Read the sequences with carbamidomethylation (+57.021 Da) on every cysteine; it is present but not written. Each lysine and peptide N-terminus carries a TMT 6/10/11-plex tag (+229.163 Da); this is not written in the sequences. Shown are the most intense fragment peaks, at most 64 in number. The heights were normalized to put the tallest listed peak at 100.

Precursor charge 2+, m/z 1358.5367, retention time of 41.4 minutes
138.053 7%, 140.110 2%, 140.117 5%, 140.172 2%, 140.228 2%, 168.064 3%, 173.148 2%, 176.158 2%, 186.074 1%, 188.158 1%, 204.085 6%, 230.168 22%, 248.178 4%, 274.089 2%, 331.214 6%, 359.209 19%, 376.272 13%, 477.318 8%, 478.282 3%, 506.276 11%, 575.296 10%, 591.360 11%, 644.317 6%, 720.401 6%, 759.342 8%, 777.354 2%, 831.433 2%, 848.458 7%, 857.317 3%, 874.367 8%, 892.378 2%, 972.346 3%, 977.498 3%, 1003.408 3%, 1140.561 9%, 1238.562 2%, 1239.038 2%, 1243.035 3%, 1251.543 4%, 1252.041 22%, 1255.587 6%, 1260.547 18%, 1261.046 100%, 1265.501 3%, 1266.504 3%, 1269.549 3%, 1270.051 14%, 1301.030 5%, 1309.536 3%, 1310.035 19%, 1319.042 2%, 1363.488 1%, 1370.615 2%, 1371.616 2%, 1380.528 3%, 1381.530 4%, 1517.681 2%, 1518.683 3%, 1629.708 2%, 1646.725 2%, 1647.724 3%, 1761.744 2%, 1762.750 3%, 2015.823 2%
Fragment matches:
376.272: y1 +K
477.318: y2 +T
591.360: y3 +N
720.401: y4 +E
848.458: y5 +Q
977.498: y6 +E
1140.561: y7 +Y
1255.587: y8 +D
1370.615: y9 +D
1517.681: y10 +F
759.342: y10++
1646.725: y11 +E
1761.744: y12 +D
359.209: b1 +E
506.276: b2 +F
831.433: y5-NH3
1238.562: y8-NH3
1629.708: y11-NH3
575.296: b3-H3PO4
857.317: b5-H3PO4
972.346: b6-H3PO4
1363.488: b9-H3PO4
331.214: a1
478.282: a2
1309.536: precursor-H3PO4++
230.168: whole tag
1371.616: y9 isotope
1518.683: y10 isotope
1647.724: y11 isotope
1762.750: y12 isotope
Call: EFS[Phospho]S[Phospho]DDEFDDYEQENTK
ID confidence: 0.99
Modified residues: phosphorylation on S3 and phosphorylation on S4; Molecular formula: C104[13C]8H162N22[15N]2O50P2; Backbone bonds with an ion: 14 of 16; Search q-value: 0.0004; Precursor neutral mass: 2715.059 Da

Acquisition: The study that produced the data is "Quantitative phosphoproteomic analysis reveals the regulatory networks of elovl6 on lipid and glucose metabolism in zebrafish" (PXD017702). Species of origin: Danio rerio. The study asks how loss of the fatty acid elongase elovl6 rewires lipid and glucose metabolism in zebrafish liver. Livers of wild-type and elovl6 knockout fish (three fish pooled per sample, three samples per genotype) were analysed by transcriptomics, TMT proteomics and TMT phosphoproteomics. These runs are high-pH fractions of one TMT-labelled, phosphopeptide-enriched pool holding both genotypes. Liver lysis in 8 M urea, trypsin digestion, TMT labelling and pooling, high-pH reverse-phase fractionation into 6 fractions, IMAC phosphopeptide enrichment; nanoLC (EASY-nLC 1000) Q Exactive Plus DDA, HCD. Conditions of this sample: material: liver; extract: IMAC phosphopeptide enrichment; tmt mix: wild type and elovl6 knockout livers. Proteins were cut into peptides with trypsin. The mass spectrometer used was Q Exactive Plus, with HCD as the fragmentation method.